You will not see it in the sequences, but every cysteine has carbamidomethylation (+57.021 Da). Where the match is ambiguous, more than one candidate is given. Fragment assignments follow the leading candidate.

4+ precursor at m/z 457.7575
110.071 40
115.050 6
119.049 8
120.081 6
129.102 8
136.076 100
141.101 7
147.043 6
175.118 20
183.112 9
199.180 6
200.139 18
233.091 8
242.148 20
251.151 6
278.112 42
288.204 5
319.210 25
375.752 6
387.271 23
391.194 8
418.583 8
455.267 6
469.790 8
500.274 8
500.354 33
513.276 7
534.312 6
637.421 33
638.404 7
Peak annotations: [(175.118, "y1"), (288.204, "y2"), (387.271, "y3"), (500.354, "y4"), (637.421, "y5"), (319.210, "y5^2"), (242.148, "LQ internal"), (251.151, "HL internal"), (110.071, "imm H"), (136.076, "imm Y")]
Top candidate: IADLQGK(gg)TSYHLVLR
Reliability: high
Modifications: a diglycine remnant of ubiquitin on K7
Elemental formula: C81H134N24O24
Theoretical neutral mass: 1827.0003 Da
Precursor error: +0.3 ppm
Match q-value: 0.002
Protein: Leukemia inhibitory factor receptor (LIFR, P42702)
Position in protein: 798-812
Protein's organism: Homo sapiens
Precursor neutral mass: 1827.001 Da
Order taken from the database: I1-Y10

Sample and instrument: This sample is of Homo sapiens origin. The proteins underwent trypsin digestion. Source instrument: Q Exactive.